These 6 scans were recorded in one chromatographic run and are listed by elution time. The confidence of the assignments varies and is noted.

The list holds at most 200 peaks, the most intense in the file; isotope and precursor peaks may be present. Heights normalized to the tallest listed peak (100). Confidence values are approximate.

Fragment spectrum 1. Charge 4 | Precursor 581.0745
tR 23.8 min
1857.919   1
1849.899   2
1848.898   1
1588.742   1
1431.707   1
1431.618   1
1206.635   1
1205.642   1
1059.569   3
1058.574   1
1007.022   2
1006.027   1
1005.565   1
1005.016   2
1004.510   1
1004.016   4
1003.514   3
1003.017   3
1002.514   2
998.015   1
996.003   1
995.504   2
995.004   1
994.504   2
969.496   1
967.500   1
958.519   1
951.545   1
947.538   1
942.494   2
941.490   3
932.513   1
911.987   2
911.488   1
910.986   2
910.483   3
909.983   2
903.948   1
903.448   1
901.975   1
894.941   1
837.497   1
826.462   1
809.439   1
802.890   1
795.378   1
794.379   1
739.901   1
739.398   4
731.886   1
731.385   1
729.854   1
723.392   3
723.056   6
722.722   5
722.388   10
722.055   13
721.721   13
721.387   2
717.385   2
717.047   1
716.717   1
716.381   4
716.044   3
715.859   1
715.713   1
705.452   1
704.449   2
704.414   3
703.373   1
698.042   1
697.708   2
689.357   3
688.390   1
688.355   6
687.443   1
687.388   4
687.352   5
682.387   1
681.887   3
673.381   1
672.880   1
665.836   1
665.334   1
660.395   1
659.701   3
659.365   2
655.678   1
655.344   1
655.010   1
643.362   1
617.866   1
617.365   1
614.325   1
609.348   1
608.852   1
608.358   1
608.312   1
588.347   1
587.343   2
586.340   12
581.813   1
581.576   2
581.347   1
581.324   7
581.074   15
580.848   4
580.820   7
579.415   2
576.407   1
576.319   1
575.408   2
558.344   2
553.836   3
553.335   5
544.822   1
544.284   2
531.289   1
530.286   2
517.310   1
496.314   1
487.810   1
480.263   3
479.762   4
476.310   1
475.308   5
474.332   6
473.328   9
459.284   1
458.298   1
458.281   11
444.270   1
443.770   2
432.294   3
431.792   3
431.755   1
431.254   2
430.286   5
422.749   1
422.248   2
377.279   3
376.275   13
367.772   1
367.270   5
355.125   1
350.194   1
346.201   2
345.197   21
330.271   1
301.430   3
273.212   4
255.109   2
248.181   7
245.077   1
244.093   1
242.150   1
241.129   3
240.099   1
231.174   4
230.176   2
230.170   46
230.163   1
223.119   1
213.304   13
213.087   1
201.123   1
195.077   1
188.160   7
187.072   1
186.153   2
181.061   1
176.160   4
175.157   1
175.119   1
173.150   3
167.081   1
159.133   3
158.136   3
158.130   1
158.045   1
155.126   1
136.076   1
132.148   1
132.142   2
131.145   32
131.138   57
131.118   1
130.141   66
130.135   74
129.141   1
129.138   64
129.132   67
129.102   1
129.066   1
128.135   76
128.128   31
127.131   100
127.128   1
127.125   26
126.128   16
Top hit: [+229.1629]-DLQTRDEQNEEK[+229.1629]K[+229.1629] selected as M+1 (0.99)
Modified residues: a TMT 6/10/11-plex tag on the N-terminus, a TMT 6/10/11-plex tag on K12 and a TMT 6/10/11-plex tag on K13
Protein's organism: Mus musculus
Interpreted peaks:
  376.275 y1 +K[+229.1629]
  367.270 y2++ +K[+229.1629]
  431.792 y3++ +E
  496.314 y4++ +E
  553.335 y5++ +N
  617.365 y6++ +Q
  681.887 y7++ +E
  739.398 y8++ +D
  659.365 y12+++
  345.197 b1 +[+229.1629]-D
  458.281 b2 +L
  586.340 b3 +Q
  687.388 b4 +T
  422.248 b5++ +R
  958.519 b6 +D
  479.762 b6++
  544.284 b7++ +E
  608.312 b8++ +Q
  665.334 b9++ +N
  729.854 b10++ +E
  794.379 b11++ +E
  544.822 y5-NH3++
  608.358 y6-H2O++
  608.852 y6-NH3++
  672.880 y7-H2O++
  826.462 b5-NH3
  941.490 b6-NH3
  430.286 a2
  558.344 a3
  576.319 precursor-H2O++++
  580.820 precursor++++
  230.170 whole tag
  126.128 tag reporter
  127.125 tag reporter
  127.128 tag reporter
  127.131 tag reporter
  128.128 tag reporter
  128.135 tag reporter
  129.132 tag reporter
  129.138 tag reporter
  129.141 tag reporter
  130.135 tag reporter
  130.141 tag reporter
  131.138 tag reporter
  131.145 tag reporter
  132.142 tag reporter M+1
  132.148 tag reporter M+1
  231.174 whole tag M+1
  346.201 b1 M+1
  367.772 y2++ M+1
  377.279 y1 M+1
  422.749 b5++ M+1
  432.294 y3++ M+1
  459.284 b2 M+1
  480.263 b6++ M+1
  553.836 y5++ M+1
  581.074 precursor++++ M+1
  581.324 precursor++++ M+2
  581.576 precursor++++ M+3
  587.343 b3 M+1
  588.347 b3 M+2
  609.348 y6-NH3++ M+1
  617.866 y6++ M+1
  659.701 y12+++ M+1
  665.836 b9++ M+1
  673.381 y7-H2O++ M+1
  682.387 y7++ M+1
  688.390 b4 M+1
  739.901 y8++ M+1
  942.494 b6-NH3 M+1

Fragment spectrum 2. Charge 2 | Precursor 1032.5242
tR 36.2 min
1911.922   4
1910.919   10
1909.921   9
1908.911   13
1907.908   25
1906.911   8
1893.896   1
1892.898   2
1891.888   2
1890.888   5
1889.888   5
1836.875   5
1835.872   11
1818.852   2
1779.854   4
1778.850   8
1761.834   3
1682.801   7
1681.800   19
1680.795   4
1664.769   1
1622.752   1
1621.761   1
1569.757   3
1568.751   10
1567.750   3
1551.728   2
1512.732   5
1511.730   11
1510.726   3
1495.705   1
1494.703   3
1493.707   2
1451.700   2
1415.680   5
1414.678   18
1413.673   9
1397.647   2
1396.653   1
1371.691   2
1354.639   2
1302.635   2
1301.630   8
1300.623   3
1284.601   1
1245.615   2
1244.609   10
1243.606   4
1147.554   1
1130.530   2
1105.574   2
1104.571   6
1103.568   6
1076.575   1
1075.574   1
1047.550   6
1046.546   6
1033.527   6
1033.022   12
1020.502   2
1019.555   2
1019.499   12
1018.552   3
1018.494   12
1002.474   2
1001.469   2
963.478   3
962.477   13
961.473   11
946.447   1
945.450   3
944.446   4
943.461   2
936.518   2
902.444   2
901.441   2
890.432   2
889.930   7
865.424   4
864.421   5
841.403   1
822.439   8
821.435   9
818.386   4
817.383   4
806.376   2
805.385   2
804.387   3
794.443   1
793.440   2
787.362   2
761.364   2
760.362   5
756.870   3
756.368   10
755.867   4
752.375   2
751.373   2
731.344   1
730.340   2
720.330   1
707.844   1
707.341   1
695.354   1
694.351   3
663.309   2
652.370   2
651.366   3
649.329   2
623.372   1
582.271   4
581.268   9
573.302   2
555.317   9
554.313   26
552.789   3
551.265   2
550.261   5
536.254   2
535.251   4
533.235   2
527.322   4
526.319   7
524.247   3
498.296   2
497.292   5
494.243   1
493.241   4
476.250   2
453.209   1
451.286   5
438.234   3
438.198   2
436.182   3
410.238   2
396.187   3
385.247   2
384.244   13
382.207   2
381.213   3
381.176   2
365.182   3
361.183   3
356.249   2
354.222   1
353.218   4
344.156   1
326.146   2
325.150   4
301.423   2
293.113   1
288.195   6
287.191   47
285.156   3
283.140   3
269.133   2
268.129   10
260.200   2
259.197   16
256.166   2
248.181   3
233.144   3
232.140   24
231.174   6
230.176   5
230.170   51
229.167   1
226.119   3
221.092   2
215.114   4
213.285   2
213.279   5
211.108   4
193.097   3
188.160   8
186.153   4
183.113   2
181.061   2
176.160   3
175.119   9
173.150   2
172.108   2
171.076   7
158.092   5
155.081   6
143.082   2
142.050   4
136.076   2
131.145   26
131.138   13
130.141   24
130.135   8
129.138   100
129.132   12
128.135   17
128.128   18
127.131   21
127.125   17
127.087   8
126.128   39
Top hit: [+229.1629]-GPP[+15.9949]GPP[+15.9949]GPQGPP[+15.9949]GIGYEGR (0.75)
Interpreted peaks:
  175.119 y1 +R
  232.140 y2 +G
  361.183 y3 +E
  524.247 y4 +Y
  581.268 y5 +G
  694.351 y6 +I
  751.373 y7 +G
  864.421 y8 +P[+15.9949]
  961.473 y9 +P
  1018.494 y10 +G
  1243.606 y12 +PQ
  1300.623 y13 +G
  1413.673 y14 +P[+15.9949]
  707.341 y14++
  1510.726 y15 +P
  755.867 y15++
  1567.750 y16 +G
  1680.795 y17 +P[+15.9949]
  287.191 b1 +[+229.1629]-G
  384.244 b2 +P
  497.292 b3 +P[+15.9949]
  554.313 b4 +G
  651.366 b5 +P
  821.435 b7 +P[+15.9949]G
  1046.546 b9 +PQ
  1103.568 b10 +G
  158.092 y1-NH3
  215.114 y2-NH3
  344.156 y3-NH3
  943.461 y9-H2O
  944.446 y9-NH3
  1001.469 y10-NH3
  1396.653 y14-NH3
  1493.707 y15-NH3
  259.197 a1
  356.249 a2
  526.319 a4
  623.372 a5
  793.440 a7
  1018.552 a9
  1075.574 a10
  268.129 int. PP[+15.9949]G
  283.140 int. GPQ
  325.150 int. GPP[+15.9949]G
  365.182 int. PP[+15.9949]GP
  381.176 int. P[+15.9949]GPP[+15.9949]
  381.213 int. PP[+15.9949]GI
  396.187 int. P[+15.9949]GPQ
  438.198 int. P[+15.9949]GPP[+15.9949]G
  438.234 int. PP[+15.9949]GIG
  453.209 int. P[+15.9949]GPQG
  493.241 int. PP[+15.9949]GPQ
  535.251 int. PP[+15.9949]GPP[+15.9949]G
  550.261 int. PP[+15.9949]GPQG
  136.076 Y immonium
  230.170 whole tag
  126.128 tag reporter
  127.125 tag reporter
  127.131 tag reporter
  128.128 tag reporter
  128.135 tag reporter
  129.132 tag reporter
  129.138 tag reporter
  130.135 tag reporter
  130.141 tag reporter
  131.138 tag reporter
  131.145 tag reporter
  231.174 whole tag M+1
  233.144 y2 M+1
  260.200 a1 M+1
  269.133 int. PP[+15.9949]G M+1
  288.195 b1 M+1
  385.247 b2 M+1
  494.243 int. PP[+15.9949]GPQ M+1
  498.296 b3 M+1
  527.322 a4 M+1
  536.254 int. PP[+15.9949]GPP[+15.9949]G M+1
  551.265 int. PP[+15.9949]GPQG M+1
  555.317 b4 M+1
  582.271 y5 M+1
  652.370 b5 M+1
  695.354 y6 M+1
  707.844 y14++ M+1
  752.375 y7 M+1
  794.443 a7 M+1
  822.439 b7 M+1
  865.424 y8 M+1
  945.450 y9-NH3 M+1
  946.447 y9-NH3 M+2
  962.477 y9 M+1
  963.478 y9 M+2
  1002.474 y10-NH3 M+1
  1019.499 y10 M+1
  1019.555 a9 M+1
  1020.502 y10 M+2
  1047.550 b9 M+1
  1076.575 a10 M+1
  1104.571 b10 M+1
  1105.574 b10 M+2
  1397.647 y14-NH3 M+1
  1494.703 y15-NH3 M+1
  1495.705 y15-NH3 M+2

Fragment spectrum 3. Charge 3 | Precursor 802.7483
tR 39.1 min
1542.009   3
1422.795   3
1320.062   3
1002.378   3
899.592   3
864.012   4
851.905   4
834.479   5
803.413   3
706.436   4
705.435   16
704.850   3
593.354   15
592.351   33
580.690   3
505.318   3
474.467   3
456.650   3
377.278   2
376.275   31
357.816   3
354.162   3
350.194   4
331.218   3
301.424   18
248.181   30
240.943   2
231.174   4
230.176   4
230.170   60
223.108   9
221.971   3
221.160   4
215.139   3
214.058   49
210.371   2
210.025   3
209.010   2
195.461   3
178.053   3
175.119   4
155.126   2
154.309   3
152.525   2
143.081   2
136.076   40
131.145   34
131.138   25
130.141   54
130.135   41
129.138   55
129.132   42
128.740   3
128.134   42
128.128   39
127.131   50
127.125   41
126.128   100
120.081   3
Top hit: [+229.1629]-TTRTPEEGGYSYEISEK[+229.1629] selected as M+1 (0.90)
Modified residues: a TMT 6/10/11-plex tag on the N-terminus and a TMT 6/10/11-plex tag on K17
Protein's organism: Mus musculus
Interpreted peaks:
  376.275 y1 +K[+229.1629]
  505.318 y2 +E
  592.351 y3 +S
  705.435 y4 +I
  834.479 y5 +E
  331.218 b1 +[+229.1629]-T
  704.850 b11++
  136.076 Y immonium
  230.170 whole tag
  126.128 tag reporter
  127.125 tag reporter
  127.131 tag reporter
  128.128 tag reporter
  128.134 tag reporter
  129.132 tag reporter
  129.138 tag reporter
  130.135 tag reporter
  130.141 tag reporter
  131.138 tag reporter
  131.145 tag reporter
  231.174 whole tag M+1
  377.278 y1 M+1
  593.354 y3 M+1
  706.436 y4 M+1

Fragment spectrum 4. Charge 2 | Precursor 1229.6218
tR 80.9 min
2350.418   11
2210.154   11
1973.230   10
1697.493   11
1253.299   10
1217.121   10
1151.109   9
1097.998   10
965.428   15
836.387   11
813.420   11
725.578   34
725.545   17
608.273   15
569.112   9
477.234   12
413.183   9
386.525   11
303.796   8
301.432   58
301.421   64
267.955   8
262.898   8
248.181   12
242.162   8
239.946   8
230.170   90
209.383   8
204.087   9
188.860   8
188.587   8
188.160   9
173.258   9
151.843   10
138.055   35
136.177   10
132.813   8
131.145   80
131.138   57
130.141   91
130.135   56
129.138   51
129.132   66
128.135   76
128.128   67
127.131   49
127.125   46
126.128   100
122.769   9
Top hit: [+229.1629]-SC[+57.0215]MVEESGTLESQLEATK[+229.1629] selected as M+1 (0.60)
Interpreted peaks:
  477.234 b2 +[+229.1629]-SC[+57.0215]
  608.273 b3 +M
  836.387 b5 +VE
  965.428 b6 +E
  230.170 whole tag
  126.128 tag reporter
  127.125 tag reporter
  127.131 tag reporter
  128.128 tag reporter
  128.135 tag reporter
  129.132 tag reporter
  129.138 tag reporter
  130.135 tag reporter
  130.141 tag reporter
  131.138 tag reporter
  131.145 tag reporter

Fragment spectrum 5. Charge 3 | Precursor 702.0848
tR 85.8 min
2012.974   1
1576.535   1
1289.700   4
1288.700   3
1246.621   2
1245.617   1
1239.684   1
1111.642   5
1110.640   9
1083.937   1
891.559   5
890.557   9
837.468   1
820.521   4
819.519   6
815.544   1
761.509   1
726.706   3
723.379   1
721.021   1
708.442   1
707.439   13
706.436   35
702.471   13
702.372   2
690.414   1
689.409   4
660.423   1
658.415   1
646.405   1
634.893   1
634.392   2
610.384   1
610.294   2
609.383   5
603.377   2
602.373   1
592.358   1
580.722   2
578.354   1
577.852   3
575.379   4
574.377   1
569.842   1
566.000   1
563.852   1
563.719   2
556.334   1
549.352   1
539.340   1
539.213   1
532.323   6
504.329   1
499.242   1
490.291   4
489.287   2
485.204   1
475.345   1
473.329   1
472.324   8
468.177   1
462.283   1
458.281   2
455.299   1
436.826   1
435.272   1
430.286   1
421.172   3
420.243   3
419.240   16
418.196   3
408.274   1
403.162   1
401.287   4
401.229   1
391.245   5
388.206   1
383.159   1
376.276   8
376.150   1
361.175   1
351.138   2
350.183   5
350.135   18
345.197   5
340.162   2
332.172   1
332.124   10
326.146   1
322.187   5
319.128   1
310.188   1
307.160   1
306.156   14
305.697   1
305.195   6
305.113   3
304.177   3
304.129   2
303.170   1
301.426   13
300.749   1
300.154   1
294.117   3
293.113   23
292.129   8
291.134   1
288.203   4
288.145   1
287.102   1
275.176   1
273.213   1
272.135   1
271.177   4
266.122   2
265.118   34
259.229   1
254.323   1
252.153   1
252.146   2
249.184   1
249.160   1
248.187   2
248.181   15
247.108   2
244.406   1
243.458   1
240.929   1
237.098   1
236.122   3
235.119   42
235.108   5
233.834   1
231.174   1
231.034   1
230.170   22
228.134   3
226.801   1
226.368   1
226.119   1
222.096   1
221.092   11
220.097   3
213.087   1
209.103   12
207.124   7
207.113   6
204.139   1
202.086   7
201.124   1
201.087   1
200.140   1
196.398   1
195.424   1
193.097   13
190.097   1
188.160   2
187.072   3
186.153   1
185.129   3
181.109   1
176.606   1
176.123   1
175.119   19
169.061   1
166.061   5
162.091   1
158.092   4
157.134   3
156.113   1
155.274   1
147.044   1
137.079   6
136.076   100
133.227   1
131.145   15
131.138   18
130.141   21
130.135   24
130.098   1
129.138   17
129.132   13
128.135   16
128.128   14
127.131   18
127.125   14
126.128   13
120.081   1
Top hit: [+229.1629]-DLK[+229.1629]PQNILLSYANR selected as M+1 (0.85)
Modified residues: a TMT 6/10/11-plex tag on the N-terminus and a TMT 6/10/11-plex tag on K3
Protein's organism: Mus musculus
Interpreted peaks:
  175.119 y1 +R
  610.294 y5
  723.379 y6 +L
  1288.700 y11
  345.197 b1 +[+229.1629]-D
  458.281 b2 +L
  815.544 b3 +K[+229.1629]
  408.274 b3++
  577.852 b6++ +PQN
  634.392 b7++ +I
  158.092 y1-NH3
  272.135 y2-NH3
  430.286 a2
  340.162 int. PQN
  136.076 Y immonium
  230.170 whole tag
  126.128 tag reporter
  127.125 tag reporter
  127.131 tag reporter
  128.128 tag reporter
  128.135 tag reporter
  129.132 tag reporter
  129.138 tag reporter
  130.135 tag reporter
  130.141 tag reporter
  131.138 tag reporter
  131.145 tag reporter
  137.079 Y immonium M+1
  176.123 y1 M+1
  231.174 whole tag M+1
  578.354 b6++ M+1
  634.893 b7++ M+1
  1289.700 y11 M+1

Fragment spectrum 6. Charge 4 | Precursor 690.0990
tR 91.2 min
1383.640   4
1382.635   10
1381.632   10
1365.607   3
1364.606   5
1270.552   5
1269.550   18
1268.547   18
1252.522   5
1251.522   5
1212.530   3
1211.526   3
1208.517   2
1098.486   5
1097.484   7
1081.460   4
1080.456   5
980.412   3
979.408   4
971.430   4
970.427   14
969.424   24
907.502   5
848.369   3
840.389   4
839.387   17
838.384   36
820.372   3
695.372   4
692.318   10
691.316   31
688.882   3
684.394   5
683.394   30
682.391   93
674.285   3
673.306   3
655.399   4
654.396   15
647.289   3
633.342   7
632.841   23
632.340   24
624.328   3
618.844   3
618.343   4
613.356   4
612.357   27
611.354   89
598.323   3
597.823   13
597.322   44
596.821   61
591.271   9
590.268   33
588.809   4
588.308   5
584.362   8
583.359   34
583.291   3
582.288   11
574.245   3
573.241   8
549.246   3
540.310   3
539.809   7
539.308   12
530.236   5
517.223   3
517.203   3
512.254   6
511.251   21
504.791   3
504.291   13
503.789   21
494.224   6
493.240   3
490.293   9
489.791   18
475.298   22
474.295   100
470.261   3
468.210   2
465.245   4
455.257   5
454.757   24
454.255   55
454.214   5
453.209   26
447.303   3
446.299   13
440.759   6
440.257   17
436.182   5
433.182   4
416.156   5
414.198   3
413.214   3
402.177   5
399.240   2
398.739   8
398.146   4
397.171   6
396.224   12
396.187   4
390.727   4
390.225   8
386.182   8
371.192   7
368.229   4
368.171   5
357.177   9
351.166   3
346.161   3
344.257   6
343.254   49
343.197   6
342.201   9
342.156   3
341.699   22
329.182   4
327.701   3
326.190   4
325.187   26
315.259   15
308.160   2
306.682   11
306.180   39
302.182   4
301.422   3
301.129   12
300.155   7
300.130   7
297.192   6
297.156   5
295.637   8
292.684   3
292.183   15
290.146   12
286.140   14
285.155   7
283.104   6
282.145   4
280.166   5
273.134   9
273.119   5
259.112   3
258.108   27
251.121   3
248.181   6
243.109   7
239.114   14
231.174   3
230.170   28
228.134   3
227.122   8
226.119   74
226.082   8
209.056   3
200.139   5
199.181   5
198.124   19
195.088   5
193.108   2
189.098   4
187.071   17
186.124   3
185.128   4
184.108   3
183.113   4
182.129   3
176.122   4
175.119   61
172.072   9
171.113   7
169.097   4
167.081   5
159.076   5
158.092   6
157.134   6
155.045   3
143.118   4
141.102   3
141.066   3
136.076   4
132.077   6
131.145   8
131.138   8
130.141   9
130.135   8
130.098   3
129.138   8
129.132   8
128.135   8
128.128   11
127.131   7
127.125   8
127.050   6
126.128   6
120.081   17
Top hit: [+229.1629]-LMHAPQVADAILGNQMFTHYDR (0.99)
Modified residues: a TMT 6/10/11-plex tag on the N-terminus
Termini: one end was not made by the enzyme
Interpreted peaks:
  175.119 y1 +R
  290.146 y2 +D
  453.209 y3 +Y
  590.268 y4 +H
  295.637 y4++
  346.161 y5++ +T
  838.384 y6 +F
  969.424 y7 +M
  1097.484 y8 +Q
  549.246 y8++
  1211.526 y9 +N
  1268.547 y10 +G
  1381.632 y11 +L
  343.254 b1 +[+229.1629]-L
  474.295 b2 +M
  611.354 b3 +H
  306.180 b3++
  682.391 b4 +A
  341.699 b4++
  390.225 b5++ +P
  907.502 b6 +Q
  454.255 b6++
  503.789 b7++ +V
  539.308 b8++ +A
  596.821 b9++ +D
  632.340 b10++ +A
  158.092 y1-NH3
  273.119 y2-NH3
  436.182 y3-NH3
  573.241 y4-NH3
  673.306 y5-H2O
  674.285 y5-NH3
  820.372 y6-H2O
  1080.456 y8-NH3
  1251.522 y10-NH3
  1364.606 y11-NH3
  588.308 b9-NH3++
  315.259 a1
  446.299 a2
  583.359 a3
  654.396 a4
  141.102 int. AP-CO
  143.118 int. VA-CO
  157.134 int. AI-CO
  159.076 int. AD-CO
  169.097 int. AP
  171.113 int. VA
  172.072 int. GN
  185.128 int. AI
  187.071 int. AD
  198.124 int. PQ-CO
  200.139 int. QV-CO
  226.119 int. PQ
  228.134 int. QV
  239.114 int. TH
  243.109 int. NQ
  258.108 int. ADA
  273.134 int. HY-CO
  285.155 int. LGN
  286.140 int. VAD
  297.156 int. APQ
  300.130 int. GNQ
  300.155 int. DAI
  301.129 int. HY
  325.187 int. PQV
  357.177 int. VADA
  368.171 int. FTH-H2O
  371.192 int. ADAI
  386.182 int. FTH
  396.224 int. APQV
  402.177 int. THY
  413.214 int. LGNQ
  414.198 int. QVAD
  416.156 int. HYD
  511.251 int. PQVAD
  517.203 int. THYD
  517.223 int. MFTH
  582.288 int. PQVADA
  120.081 F immonium
  136.076 Y immonium
  230.170 whole tag
  126.128 tag reporter
  127.125 tag reporter
  127.131 tag reporter
  128.128 tag reporter
  128.135 tag reporter
  129.132 tag reporter
  129.138 tag reporter
  130.135 tag reporter
  130.141 tag reporter
  131.138 tag reporter
  131.145 tag reporter
  176.122 y1 M+1
  227.122 int. PQ M+1
  231.174 whole tag M+1
  259.112 int. ADA M+1
  306.682 b3++ M+1
  326.190 int. PQV M+1
  342.201 b4++ M+1
  344.257 b1 M+1
  390.727 b5++ M+1
  447.303 a2 M+1
  454.214 y3 M+1
  454.757 b6++ M+1
  455.257 b6++ M+2
  475.298 b2 M+1
  504.291 b7++ M+1
  504.791 b7++ M+2
  512.254 int. PQVAD M+1
  539.809 b8++ M+1
  540.310 b8++ M+2
  574.245 y4-NH3 M+1
  583.291 int. PQVADA M+1
  584.362 a3 M+1
  588.809 b9-NH3++ M+1
  591.271 y4 M+1
  597.322 b9++ M+1
  597.823 b9++ M+2
  598.323 b9++ M+3
  612.357 b3 M+1
  613.356 b3 M+2
  632.841 b10++ M+1
  633.342 b10++ M+2
  655.399 a4 M+1
  683.394 b4 M+1
  684.394 b4 M+2
  839.387 y6 M+1
  840.389 y6 M+2
  970.427 y7 M+1
  971.430 y7 M+2
  1081.460 y8-NH3 M+1
  1098.486 y8 M+1
  1212.530 y9 M+1
  1252.522 y10-NH3 M+1
  1269.550 y10 M+1
  1270.552 y10 M+2
  1365.607 y11-NH3 M+1
  1382.635 y11 M+1
  1383.640 y11 M+2

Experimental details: Species sampled: Mus musculus. The sample: run type: fraction series; material: hippocampus; time: 12 months of age; extract: RIPA-insoluble fraction (8 M urea, 2% SDS); tmt mix: wild type and N40K transgenic; fraction: 29. Enzymatic digestion was performed using trypsin. The instrument in this experiment was Q Exactive HF; ions were fragmented by HCD.